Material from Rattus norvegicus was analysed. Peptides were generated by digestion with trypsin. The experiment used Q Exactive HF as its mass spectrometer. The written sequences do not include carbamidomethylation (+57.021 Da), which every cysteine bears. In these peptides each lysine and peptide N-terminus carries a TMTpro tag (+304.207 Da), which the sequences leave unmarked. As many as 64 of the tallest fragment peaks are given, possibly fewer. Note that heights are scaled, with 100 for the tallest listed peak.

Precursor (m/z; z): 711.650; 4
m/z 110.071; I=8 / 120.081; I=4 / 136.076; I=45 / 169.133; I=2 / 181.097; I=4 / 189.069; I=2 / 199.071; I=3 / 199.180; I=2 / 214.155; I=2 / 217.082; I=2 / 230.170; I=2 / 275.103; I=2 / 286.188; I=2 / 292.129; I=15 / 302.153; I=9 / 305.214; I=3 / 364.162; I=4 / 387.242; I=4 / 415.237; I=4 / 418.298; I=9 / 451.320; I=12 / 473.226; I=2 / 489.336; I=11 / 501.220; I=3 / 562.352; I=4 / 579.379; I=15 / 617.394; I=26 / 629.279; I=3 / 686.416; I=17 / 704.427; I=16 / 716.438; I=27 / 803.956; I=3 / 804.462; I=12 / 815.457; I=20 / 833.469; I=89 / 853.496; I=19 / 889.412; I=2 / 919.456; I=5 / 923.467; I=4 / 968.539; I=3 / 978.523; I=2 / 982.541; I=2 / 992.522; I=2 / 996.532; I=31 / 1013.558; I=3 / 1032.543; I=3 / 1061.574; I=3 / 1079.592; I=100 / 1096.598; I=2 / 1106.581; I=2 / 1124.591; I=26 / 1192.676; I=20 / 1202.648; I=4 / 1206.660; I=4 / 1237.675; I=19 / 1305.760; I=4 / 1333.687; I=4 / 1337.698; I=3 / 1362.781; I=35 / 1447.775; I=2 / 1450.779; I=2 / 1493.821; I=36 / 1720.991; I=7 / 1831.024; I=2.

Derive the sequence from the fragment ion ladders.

For precursor m/z 711.650 and charge 4+: neutral mass 2842.571 Da.

y ions in order from the C-terminus, measured from water plus a proton (19.018):
y1 451.320: +432.302 = K(+304.21)
y2 579.379: +128.059 = Q
y3 716.438: +137.059 = H
y4 853.496: +137.058 = H
y5 982.541: +129.045 = E
y6 1079.592: +97.051 = P
y7 1192.676: +113.084 = L/I
y8 1305.760: +113.084 = L/I
y9 1362.781: +57.021 = G
y10 1493.821: +131.040 = M
From the last y ion up to MH+: 1349.76 = a gap, left open

Starting from a proton (1.007), the b series reads from the N-terminus:
b1 418.298: +417.291 = L/I with the terminal +304.21
b2 489.336: +71.038 = A
b3 617.394: +128.058 = Q
b4 704.427: +87.033 = S
b5 833.469: +129.042 = E
b6 996.532: +163.063 = Y
b7 1124.591: +128.059 = Q
b8 1237.675: +113.084 = L/I

The complement of y 1493.821 lies 113.09 from b 1237.675: L/I

The matching sequence is LAQSEYQLLMGIIPEHHQK, which has a calculated mass of 2842.566 Da. These steps cannot tell L from I.

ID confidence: secure, 99%
Marked peaks: imm H = 110.071; imm Y = 136.076; internal MG = 189.069; internal SE-H2O = 199.071; internal SE = 217.082; internal YQ = 292.129; internal LMG = 302.153; cleaved tag = 305.214; internal PEH = 364.162; internal LLMG = 415.237; b1 = 418.298; y1 = 451.320; b2 = 489.336; internal PEHH = 501.220; y2-NH3 = 562.352; y2 = 579.379; b3 = 617.394; internal PEHHQ = 629.279; b4-H2O = 686.416; b4 = 704.427; y3 = 716.438; y11++ = 803.956; b5-H2O = 815.457; b5 = 833.469; y4 = 853.496; a6 = 968.539; b6-H2O = 978.523; y5 = 982.541; b6 = 996.532; y6-H2O = 1061.574; y6 = 1079.592; a7 = 1096.598; b7-H2O = 1106.581; b7 = 1124.591; y7 = 1192.676; b8 = 1237.675; y8 = 1305.760; y9 = 1362.781; y10 = 1493.821; y13-NH3 = 1831.024